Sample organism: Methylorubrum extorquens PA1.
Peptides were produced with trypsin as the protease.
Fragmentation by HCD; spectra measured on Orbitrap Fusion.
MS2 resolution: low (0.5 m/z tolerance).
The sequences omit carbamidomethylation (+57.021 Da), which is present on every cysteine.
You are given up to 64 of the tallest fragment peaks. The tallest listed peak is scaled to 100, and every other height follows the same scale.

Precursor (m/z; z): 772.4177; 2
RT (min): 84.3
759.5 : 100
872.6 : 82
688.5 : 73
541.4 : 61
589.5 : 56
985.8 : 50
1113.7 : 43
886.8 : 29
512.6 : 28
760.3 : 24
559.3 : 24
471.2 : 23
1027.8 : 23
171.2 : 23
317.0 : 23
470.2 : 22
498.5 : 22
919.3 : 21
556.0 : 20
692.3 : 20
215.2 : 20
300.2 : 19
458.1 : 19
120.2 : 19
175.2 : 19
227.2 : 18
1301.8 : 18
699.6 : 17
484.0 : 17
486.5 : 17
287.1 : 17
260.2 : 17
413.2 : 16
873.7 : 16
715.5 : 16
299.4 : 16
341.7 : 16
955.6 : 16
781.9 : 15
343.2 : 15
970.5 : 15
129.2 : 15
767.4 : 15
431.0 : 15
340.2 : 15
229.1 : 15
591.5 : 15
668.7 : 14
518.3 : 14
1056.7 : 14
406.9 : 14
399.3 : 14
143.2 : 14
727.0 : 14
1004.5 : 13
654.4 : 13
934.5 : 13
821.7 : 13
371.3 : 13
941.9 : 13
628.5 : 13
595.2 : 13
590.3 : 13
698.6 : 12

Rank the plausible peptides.
EIGMGALLAVAQGSAR - 99%

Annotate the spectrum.
175.2 -> y1 | 215.2 -> a2 | 300.2 -> b3 | 413.2 -> b4-H2O | 470.2 -> b5-H2O | 518.3 -> y5 | 541.4 -> b6-H2O | 559.3 -> b6 | 589.5 -> y6 | 654.4 -> b7-H2O | 688.5 -> y7 | 759.5 -> y8 | 760.3 -> y8 13C | 767.4 -> b8-H2O | 872.6 -> y9 | 873.7 -> y9 13C | 955.6 -> b10 | 985.8 -> y10 | 1056.7 -> y11 | 1113.7 -> y12 | 1301.8 -> y14

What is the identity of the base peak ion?
m/z 759.5 is assigned as y8, that is, the last 8 residues (AVAQGSAR), charge 1+.

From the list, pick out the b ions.
b3, b6 and b10.

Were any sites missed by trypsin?
No, none.